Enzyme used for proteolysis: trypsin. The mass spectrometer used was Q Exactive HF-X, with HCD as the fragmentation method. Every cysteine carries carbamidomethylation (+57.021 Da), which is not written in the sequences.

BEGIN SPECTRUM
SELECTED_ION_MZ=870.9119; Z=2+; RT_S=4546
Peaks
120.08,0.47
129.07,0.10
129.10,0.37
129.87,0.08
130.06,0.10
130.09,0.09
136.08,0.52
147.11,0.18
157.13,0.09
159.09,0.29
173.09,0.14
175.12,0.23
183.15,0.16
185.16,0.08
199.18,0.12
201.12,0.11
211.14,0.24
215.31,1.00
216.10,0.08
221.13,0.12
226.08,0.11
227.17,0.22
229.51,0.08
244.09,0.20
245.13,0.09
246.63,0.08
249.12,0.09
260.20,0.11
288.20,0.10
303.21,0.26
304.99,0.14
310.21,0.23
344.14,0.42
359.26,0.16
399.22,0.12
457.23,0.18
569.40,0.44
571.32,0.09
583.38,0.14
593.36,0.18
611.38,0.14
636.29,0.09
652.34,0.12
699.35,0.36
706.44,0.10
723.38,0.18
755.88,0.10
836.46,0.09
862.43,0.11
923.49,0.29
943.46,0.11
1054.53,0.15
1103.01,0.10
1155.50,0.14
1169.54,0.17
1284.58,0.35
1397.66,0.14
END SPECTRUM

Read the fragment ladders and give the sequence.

The precursor ion at m/z 870.9119 carries charge 2+, so its neutral mass is 1739.809 Da.

The y ladder begins at 19.018 (water plus a proton) and is read from the C-terminus:
y1 175.12: +156.10 = R
y2 303.21: +128.09 = K
y? 652.34: +349.13 = a gap, perhaps W + Y
y? 723.38: +71.04 = A
y? 836.46: +113.08 = L/I
y? 923.49: +87.03 = S
y? 1054.53: +131.04 = M
y? 1169.54: +115.01 = D
y? 1284.58: +115.04 = D
y? 1397.66: +113.08 = L/I
From: last y ion; to: whole peptide (MH+); difference: 343.16 = a gap that this step does not resolve

b series, read from the N-terminus, starting from a proton (1.007):
b? 344.14: +343.13 = a gap that this step does not resolve
b? 457.23: +113.09 = L/I

Sequence with mass gaps: [343.13 Da]LDDMSLA[349.13 Da]KR. L = Leu or Ile.

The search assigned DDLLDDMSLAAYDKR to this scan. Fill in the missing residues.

343.13 Da is DDL, whose residues add up to 343.138.
349.13 Da is AYD, whose residues add up to 349.127.
Its calculated mass is 1739.804 Da, and the precursor gives 1739.809.

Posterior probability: 0.99
Peak labels: immonium Y (136.08) | y1 (175.12) | y2 (303.21) | b3 (344.14) | b4 (457.23) | y5 (652.34) | y12++ (699.35) | y6 (723.38) | y13++ (755.88) | y7 (836.46) | y8 (923.49) | y9 (1054.53) | y10 (1169.54) | y11 (1284.58) | y12 (1397.66)